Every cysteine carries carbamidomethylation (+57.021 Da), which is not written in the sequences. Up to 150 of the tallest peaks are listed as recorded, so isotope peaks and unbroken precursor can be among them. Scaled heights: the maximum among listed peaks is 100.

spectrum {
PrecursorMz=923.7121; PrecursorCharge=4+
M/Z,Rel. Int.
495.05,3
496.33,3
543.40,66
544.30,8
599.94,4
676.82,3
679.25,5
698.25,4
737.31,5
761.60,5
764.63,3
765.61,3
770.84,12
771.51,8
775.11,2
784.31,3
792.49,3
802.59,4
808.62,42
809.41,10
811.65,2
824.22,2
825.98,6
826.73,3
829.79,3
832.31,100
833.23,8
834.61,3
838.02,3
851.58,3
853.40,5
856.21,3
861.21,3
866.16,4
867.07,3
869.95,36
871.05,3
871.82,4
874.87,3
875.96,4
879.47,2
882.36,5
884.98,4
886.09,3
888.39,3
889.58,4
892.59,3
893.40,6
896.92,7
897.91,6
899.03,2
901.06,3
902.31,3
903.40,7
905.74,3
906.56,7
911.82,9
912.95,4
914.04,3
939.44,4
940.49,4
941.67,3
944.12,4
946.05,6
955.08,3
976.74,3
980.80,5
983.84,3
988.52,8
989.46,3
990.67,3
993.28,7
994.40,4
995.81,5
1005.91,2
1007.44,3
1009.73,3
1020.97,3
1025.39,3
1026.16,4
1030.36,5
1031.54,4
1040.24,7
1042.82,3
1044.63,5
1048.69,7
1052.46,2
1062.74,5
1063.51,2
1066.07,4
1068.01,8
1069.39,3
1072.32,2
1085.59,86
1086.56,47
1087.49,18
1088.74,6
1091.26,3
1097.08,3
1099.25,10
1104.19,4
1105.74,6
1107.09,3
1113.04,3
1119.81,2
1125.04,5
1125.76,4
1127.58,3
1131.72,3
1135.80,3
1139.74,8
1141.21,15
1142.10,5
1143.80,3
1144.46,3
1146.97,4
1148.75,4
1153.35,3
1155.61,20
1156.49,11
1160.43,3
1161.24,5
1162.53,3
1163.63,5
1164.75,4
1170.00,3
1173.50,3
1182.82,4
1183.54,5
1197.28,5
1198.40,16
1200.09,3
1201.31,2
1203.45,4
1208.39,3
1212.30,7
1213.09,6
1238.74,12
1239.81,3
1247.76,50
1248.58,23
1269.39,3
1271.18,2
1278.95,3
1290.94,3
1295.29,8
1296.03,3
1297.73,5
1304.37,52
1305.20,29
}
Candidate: NVFDTCVDFGDTHLESFPDLLALPPVIYQLQK - 90%
Modified residues: only the fixed ones
Calculated mass: 3690.8280 Da
Intensity explained: 33%
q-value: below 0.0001
Measured neutral mass: 3690.819 Da
Order taken from the database: N1-C6, V7-D19, L20-A22, P25-V26, I27-K32
Labelled peaks: 1085.59 (y9); 543.40 (y9++); 1304.37 (b23++); 1247.76 (b22++); 1086.56 (y9 iso1); 1155.61 (b20++ or b10); 1198.40 (y10); 1238.74 (b22-H2O++); 1099.25 (b19++); 1295.29 (b23-H2O++); 988.52 (y8); 737.31 (b6); 792.49 (y6); 989.46 (y8 iso1)

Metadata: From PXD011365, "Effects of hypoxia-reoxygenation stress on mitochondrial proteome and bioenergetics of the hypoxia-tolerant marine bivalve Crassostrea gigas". The sample was obtained from Magallana gigas. Experimental condition: material: gill mitochondria; extract: phosphoprotein-enriched mitochondrial proteins. Protease: trypsin. Low-resolution MS/MS; allow 0.5 m/z on fragment masses.